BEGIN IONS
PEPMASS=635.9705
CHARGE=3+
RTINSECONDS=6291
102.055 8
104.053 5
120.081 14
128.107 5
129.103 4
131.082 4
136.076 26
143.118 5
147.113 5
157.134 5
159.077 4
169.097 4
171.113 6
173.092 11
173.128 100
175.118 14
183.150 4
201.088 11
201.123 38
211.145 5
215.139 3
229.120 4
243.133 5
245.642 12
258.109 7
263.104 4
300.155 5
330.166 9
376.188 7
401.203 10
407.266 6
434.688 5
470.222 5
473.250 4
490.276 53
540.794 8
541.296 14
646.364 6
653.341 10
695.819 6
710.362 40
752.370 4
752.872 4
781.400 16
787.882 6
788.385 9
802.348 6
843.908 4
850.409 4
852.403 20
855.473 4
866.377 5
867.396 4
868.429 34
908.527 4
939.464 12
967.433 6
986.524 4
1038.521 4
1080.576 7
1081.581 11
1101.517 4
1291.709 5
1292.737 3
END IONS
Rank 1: SIEAISDQVASAGYPFAR, carrying an aluminium ion in place of three protons (+23.958 Da) at an undetermined site, fairly confident, 90%
Precursor neutral mass: 1904.890 Da
Ion assignments: 175.12 y1 | 490.28 y4 | 245.64 y4++ | 653.34 y5 | 710.36 y6 | 781.40 y7 | 868.43 y8 | 939.46 y9 | 201.12 b2 | 330.17 b3 | 401.20 b4 | 967.43 b9 | 473.25 y4-NH3 | 173.13 a2 | 131.08 internal AS-CO | 143.12 internal VA-CO | 159.08 internal AS | 171.11 internal VA | 173.09 internal EA-CO | 201.09 internal EA | 215.14 internal IE-CO | 243.13 internal IE | 102.06 imm E | 120.08 imm F | 136.08 imm Y

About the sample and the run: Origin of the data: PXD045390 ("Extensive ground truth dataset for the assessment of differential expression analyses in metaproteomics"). Proteolysis was carried out with trypsin. Data were collected with HCD fragmentation on Orbitrap Exploris 480.